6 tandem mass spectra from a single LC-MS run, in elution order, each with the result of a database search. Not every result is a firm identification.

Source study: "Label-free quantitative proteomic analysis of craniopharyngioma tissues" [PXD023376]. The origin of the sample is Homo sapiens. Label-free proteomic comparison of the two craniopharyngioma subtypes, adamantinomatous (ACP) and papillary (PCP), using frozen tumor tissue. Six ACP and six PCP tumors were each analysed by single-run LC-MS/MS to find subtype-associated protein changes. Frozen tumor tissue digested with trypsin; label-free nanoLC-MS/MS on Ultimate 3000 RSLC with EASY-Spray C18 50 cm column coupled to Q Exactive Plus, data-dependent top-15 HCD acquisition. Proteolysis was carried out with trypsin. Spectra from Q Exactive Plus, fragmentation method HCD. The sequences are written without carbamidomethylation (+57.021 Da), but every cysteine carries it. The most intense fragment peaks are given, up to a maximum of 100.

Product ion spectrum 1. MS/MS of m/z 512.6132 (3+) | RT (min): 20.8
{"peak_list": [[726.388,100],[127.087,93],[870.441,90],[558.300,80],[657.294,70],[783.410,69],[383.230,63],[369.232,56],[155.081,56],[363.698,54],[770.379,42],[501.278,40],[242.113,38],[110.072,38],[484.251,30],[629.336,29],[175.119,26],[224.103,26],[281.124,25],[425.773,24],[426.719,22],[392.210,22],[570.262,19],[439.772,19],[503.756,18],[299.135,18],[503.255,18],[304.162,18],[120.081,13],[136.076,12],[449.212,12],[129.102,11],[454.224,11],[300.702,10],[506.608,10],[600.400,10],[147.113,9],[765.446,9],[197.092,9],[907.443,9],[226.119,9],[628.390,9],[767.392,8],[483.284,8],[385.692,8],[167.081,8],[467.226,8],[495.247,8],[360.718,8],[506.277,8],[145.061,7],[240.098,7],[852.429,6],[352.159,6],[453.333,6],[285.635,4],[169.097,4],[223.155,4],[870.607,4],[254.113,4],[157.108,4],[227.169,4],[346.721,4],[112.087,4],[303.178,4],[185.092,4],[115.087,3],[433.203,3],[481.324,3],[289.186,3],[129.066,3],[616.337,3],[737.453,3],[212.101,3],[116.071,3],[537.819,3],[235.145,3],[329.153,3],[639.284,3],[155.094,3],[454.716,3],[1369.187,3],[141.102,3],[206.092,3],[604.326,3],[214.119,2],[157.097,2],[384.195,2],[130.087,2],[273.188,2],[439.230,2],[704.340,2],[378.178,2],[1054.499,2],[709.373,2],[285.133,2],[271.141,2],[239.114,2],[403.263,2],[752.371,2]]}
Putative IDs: {"RKPVFHLSHEER picked at isotope +1": "99%"}
PTMs: none
Precursor neutral mass: 1534.818 Da (M+1 peak)
Matched peaks:
110.072: Imm-H
112.087: Imm-R-NH3
120.081: Imm-F
157.108: y1-H2O+
175.119: y1+
285.635: y4++
304.162: y2+
329.153: y5++
383.230: b6++
385.692: y6++
433.203: y3+
439.772: b7++
454.224: y7++
467.226: internal-LSHE
481.324: b4+
483.284: b8++
506.277: precursor-H2O+++
506.608: precursor-NH3+++
570.262: y4+
600.400: a5+
616.337: b10++
628.390: b5+
639.284: y5-H2O+
657.294: y5+
737.453: a6+
752.371: y6-H2O+
765.446: b6+
770.379: y6+
907.443: y7+
1054.499: y8+

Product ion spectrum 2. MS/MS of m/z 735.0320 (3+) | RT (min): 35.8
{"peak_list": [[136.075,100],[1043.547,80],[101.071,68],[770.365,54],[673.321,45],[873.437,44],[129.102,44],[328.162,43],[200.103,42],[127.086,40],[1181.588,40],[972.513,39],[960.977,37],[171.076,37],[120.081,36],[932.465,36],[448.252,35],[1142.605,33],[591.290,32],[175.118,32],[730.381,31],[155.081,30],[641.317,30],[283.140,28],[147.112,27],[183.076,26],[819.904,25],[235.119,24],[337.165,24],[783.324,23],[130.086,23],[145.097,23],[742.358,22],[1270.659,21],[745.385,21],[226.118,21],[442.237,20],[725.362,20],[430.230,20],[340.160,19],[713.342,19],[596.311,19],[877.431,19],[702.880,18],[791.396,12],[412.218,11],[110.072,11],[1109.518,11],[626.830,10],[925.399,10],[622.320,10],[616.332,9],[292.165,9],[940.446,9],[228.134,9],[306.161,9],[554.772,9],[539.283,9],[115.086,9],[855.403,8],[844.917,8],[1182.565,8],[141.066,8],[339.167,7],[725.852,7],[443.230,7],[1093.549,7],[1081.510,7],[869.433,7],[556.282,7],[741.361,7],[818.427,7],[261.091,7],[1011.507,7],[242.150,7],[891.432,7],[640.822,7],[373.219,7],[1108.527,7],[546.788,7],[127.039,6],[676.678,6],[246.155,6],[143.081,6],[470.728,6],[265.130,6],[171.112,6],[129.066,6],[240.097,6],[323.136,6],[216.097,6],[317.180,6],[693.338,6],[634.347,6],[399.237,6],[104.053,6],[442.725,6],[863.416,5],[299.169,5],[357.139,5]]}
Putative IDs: {"GPQGPQGPVGFP[Oxidation]GP[Oxidation]KGP[Oxidation]P[Oxidation]GP[Oxidation]P[Oxidation]GK": "75%", "something else": "25%"}
Precursor neutral mass: 2202.074 Da
Matched peaks:
101.071: Imm-Q
120.081: Imm-F
127.086: a2+
129.102: y1-H2O+
130.086: y1-NH3+
147.112: y1+
155.081: b2+
265.130: b3-H2O+
283.140: b3+
299.169: y3-H2O+
317.180: y3+
323.136: b4-NH3+
340.160: b4+
412.218: y4-H2O+
430.230: y4+
591.290: y12++
693.338: y14++
713.342: y7+
770.365: y8+
791.396: y16++
818.427: b9+
819.904: y17++
932.465: y19++
960.977: y20++
1011.507: y10+
1181.588: y12+

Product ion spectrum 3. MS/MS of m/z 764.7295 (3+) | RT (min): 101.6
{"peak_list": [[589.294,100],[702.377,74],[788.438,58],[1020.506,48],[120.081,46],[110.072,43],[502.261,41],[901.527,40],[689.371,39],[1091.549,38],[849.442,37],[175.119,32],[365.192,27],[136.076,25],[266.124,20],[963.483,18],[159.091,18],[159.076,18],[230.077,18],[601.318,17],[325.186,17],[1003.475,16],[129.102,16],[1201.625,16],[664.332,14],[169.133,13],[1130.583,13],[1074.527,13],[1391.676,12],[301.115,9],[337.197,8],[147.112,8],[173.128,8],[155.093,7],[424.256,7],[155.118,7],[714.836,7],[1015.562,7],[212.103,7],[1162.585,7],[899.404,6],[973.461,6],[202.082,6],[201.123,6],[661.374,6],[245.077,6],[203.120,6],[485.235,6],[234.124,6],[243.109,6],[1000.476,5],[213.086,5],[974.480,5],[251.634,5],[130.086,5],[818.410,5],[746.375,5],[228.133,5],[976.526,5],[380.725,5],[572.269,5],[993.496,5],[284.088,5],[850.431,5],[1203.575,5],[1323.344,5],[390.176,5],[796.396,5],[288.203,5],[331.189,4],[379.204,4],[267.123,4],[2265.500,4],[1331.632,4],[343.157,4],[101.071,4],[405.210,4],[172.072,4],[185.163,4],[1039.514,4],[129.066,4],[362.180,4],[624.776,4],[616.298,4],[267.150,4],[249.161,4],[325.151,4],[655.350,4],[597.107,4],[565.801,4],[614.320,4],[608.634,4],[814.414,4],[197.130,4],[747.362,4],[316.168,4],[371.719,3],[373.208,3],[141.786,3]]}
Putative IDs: {"VAGHPNIVINN[Deamidated]AAGNFISPTER": "95%", "VAGHPNIVIN[Deamidated]NAAGNFISPTER": "5%"}
PTMs: deamidation on N11
Mass error: +0.4 ppm
Precursor neutral mass: 2291.167 Da
Matched peaks (best match):
101.071: internal-AG-CO
110.072: Imm-H
120.081: Imm-F
129.066: internal-AG
172.072: internal-GN
173.128: internal-IS-CO
175.119: y1+
201.123: internal-IS
202.082: internal-NN[Deamidated]-CO
212.103: internal-PN
228.133: b3+
230.077: internal-NN[Deamidated]
243.109: internal-AGN
251.634: y4++
266.124: internal-AGH
301.115: internal-NN[Deamidated]A
325.186: internal-PNI
337.197: a4+
365.192: b4+
390.176: internal-AGNF
405.210: y3+
424.256: internal-PNIV
485.235: y4-NH3+
502.261: y4+
565.801: b11++
572.269: y5-NH3+
589.294: y5+
601.318: b12++
661.374: a7+
689.371: b7+
702.377: y6+
788.438: b8+
849.442: y7+
850.431: y16-NH3++
901.527: b9+
963.483: y8+
1003.475: y9-NH3+
1015.562: b10+
1020.506: y9+
1074.527: y10-NH3+
1091.549: y10+
1130.583: b11+
1162.585: y11+
1201.625: b12+

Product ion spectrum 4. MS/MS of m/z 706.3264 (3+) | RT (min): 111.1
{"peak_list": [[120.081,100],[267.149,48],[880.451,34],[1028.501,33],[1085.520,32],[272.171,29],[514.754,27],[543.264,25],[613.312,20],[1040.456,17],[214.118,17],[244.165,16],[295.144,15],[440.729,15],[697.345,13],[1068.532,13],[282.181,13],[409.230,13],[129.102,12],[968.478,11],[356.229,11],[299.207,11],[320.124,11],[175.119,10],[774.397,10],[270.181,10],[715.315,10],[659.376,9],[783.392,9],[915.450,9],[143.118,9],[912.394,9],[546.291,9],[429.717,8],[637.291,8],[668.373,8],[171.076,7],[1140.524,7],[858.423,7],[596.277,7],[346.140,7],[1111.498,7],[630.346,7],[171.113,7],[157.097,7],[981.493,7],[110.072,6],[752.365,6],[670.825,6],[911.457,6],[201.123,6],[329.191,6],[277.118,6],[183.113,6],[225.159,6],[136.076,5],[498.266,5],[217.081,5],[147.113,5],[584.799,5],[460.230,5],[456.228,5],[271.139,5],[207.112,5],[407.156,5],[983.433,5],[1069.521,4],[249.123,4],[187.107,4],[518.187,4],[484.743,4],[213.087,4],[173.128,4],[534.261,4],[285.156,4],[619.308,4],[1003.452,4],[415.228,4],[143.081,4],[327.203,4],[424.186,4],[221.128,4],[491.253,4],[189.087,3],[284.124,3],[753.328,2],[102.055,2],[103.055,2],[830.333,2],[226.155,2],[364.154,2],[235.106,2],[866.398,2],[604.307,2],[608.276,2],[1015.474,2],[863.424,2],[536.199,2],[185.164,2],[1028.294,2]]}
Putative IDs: unknown
Precursor neutral mass: 2115.957 Da

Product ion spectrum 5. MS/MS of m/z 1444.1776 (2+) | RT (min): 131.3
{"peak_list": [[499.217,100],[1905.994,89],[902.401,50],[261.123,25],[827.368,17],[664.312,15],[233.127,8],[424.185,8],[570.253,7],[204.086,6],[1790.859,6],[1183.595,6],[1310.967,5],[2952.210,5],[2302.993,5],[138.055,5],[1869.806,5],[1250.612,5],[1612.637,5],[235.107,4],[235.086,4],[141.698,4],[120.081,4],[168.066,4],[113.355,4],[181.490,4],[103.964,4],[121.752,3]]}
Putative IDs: {"TGPQDAELWPPRTLCELYSWYFR picked at isotope +2": "60%", "something else": "40%"}
Precursor neutral mass: 2886.341 Da (M+2 peak)
Matched peaks:
120.081: Imm-F
499.217: b5+
570.253: b6+
1790.859: y13+

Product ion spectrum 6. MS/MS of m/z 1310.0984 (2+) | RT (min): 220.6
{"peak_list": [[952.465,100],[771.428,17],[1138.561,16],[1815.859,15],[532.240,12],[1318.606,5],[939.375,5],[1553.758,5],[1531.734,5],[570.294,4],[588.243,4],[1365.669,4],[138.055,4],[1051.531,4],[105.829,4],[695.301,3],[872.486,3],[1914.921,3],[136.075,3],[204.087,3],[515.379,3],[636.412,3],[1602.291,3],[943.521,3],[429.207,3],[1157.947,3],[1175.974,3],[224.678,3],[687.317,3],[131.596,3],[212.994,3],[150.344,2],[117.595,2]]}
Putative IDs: {"NLQMWEEMKKGSQFGQSCCLR picked at isotope +2": "60%", "something else": "40%"}
Precursor neutral mass: 2618.182 Da (M+2 peak)
Matched peaks:
695.301: y5+
1318.606: b10+
1815.859: y15+